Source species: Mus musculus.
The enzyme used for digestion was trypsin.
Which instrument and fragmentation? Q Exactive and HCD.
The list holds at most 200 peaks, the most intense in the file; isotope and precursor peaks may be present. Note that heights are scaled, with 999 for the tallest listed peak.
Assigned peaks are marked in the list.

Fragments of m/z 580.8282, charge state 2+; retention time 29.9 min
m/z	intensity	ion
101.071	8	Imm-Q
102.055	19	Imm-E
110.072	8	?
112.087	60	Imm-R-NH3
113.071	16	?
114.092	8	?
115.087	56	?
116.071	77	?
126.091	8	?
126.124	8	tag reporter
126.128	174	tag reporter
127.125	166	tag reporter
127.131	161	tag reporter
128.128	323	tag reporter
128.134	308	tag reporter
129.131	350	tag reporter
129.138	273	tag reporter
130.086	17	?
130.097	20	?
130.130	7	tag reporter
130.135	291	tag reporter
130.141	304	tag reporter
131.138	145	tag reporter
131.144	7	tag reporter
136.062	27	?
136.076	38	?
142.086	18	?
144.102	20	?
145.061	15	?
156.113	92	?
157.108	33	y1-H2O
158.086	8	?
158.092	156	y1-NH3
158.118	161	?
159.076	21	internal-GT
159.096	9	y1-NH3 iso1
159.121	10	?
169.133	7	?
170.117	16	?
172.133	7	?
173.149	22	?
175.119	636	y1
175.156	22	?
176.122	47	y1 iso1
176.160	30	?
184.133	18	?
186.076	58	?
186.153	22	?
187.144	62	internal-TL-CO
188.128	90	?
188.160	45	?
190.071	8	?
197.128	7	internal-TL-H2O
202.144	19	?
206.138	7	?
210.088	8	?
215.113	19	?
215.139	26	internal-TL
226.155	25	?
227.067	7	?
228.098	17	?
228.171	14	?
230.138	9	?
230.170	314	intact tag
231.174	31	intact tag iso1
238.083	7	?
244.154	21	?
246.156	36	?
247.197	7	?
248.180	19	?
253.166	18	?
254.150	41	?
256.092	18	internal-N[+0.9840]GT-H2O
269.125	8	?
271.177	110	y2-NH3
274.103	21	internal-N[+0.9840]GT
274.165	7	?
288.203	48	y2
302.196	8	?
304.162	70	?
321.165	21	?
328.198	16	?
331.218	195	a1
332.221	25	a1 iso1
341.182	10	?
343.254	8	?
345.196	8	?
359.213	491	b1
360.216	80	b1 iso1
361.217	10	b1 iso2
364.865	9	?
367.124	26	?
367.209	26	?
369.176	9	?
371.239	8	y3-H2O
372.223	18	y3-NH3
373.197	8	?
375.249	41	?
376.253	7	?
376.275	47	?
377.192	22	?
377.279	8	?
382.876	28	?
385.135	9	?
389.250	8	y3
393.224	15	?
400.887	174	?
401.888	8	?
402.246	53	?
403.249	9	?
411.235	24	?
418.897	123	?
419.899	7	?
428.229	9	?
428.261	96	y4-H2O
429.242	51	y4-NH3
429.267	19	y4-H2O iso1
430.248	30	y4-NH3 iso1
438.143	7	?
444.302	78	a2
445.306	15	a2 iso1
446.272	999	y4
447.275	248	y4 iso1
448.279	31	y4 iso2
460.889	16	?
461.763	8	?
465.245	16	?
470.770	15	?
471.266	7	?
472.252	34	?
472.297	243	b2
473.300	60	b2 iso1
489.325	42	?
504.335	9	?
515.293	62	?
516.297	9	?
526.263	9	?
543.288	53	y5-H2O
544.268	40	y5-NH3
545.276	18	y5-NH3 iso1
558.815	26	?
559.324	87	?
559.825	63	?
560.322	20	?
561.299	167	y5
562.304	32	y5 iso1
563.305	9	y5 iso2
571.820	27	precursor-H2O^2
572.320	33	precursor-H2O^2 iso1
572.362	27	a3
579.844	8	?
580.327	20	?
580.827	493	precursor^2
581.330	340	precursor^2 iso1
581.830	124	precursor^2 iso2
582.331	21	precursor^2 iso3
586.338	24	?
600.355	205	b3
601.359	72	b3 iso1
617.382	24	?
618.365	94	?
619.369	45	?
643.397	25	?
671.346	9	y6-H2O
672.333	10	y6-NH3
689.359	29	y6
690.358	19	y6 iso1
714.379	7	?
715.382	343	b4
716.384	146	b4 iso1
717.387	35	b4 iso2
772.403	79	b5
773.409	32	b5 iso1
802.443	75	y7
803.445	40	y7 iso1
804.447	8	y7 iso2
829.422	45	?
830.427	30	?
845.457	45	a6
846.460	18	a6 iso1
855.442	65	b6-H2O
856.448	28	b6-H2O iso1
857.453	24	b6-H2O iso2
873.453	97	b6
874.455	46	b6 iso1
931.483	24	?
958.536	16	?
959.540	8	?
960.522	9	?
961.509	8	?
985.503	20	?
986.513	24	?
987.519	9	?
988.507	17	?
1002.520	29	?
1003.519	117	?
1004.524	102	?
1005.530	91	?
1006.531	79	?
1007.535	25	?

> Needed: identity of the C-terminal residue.
R, arginine.

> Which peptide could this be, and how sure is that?
[+229.1629]-EIQN[+0.9840]GTLR
Est. probability: 0.99

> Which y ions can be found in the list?
y1, y2, y3, y4, y5, y6 and y7.

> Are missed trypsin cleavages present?
None present.

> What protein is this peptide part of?
Kinectin (Ktn1, Q61595), residues 66 to 73.